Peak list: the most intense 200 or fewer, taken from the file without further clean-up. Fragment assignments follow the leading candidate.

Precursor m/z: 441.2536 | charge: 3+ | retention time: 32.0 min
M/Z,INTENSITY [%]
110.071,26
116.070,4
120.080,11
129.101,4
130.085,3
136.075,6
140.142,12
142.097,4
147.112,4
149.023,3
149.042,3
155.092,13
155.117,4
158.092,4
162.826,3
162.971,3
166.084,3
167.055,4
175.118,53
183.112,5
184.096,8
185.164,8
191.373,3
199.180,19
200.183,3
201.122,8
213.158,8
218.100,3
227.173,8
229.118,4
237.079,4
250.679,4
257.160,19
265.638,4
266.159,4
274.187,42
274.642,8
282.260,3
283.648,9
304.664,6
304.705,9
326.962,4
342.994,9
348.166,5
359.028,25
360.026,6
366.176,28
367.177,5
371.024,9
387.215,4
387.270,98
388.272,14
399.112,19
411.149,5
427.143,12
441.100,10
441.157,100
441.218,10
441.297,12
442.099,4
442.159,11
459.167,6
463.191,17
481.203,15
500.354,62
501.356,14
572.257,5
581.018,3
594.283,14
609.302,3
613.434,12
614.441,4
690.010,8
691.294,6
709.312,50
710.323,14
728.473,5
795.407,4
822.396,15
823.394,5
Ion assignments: 110.071 imm H, 158.092 y1-NH3, 175.118 y1, 185.164 int(IV-CO), 199.180 int(IL-CO), 200.183 int(IL-CO) 13C, 201.122 int(DI-CO), 213.158 int(IV), 227.173 int(IL), 229.118 int(DI), 250.679 y4 2+, 257.160 y2-NH3, 274.187 y2, 348.166 b2-H2O, 366.176 b2, 367.177 b2 13C, 387.270 y3, 388.272 y3 13C, 463.191 b3-H2O, 481.203 b3, 500.354 y4, 501.356 y4 13C, 572.257 int(K(+100.02)DID), 594.283 b4, 613.434 y5, 614.441 y5 13C, 709.312 b5, 822.396 b6, 823.394 b6 13C
Candidate peptides:
1. HK(+100.02)DIDILIVR - 0.99
Mods: succinylation on K2; Theoretical neutral mass: 1320.7402 Da; Precursor mass error: -0.9 ppm; Matched intensity: 57%; Cleavages seen: 8 of 9; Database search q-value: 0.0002; Organism: Mus musculus; Stretches of unproven order: H1-K2

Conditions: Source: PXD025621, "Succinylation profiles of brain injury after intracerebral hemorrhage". The sample is from Mus musculus. Sample details: strain: C57BL/6; material: brain tissue; treatment: sham (saline injection); time: 3 days after surgery; extract: succinyllysine-enriched peptides. The digestion used trypsin. Fragmentation was carried out by HCD, with Q Exactive HF as the instrument.